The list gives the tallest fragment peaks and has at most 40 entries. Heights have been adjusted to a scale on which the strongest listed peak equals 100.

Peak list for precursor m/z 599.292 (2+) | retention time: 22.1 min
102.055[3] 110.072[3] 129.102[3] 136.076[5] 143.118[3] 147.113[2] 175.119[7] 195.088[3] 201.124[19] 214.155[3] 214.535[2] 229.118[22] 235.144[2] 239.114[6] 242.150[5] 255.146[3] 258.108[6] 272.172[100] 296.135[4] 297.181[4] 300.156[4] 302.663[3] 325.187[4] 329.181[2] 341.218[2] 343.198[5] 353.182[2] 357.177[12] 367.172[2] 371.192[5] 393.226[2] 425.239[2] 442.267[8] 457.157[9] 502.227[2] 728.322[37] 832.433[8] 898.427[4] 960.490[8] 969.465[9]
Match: VEAGIPEDDPR (0.99)
Theoretical neutral mass: 1196.5673 Da | Intensity explained: 74%
Explained peaks: {"y1+": 175.119, "y2+": 272.172, "y4+": 502.227, "y6+": 728.322, "y8+": 898.427, "y9+": 969.465, "b2+": 229.118, "b3+": 300.156, "b4+": 357.177, "y2-NH3+": 255.146, "a2+": 201.124, "a4+": 329.181, "int. AGI": 242.150, "int. EAG": 258.108, "int. EAGI": 371.192, "int. PEDD": 457.157, "imm(E)": 102.055}

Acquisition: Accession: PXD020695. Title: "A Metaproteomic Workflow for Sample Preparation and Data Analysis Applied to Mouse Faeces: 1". Conditions of this sample: organism: mouse gut metagenome; material: faeces. Protein cleavage by trypsin. Tandem mass spectra were obtained on Q Exactive HF by means of HCD fragmentation.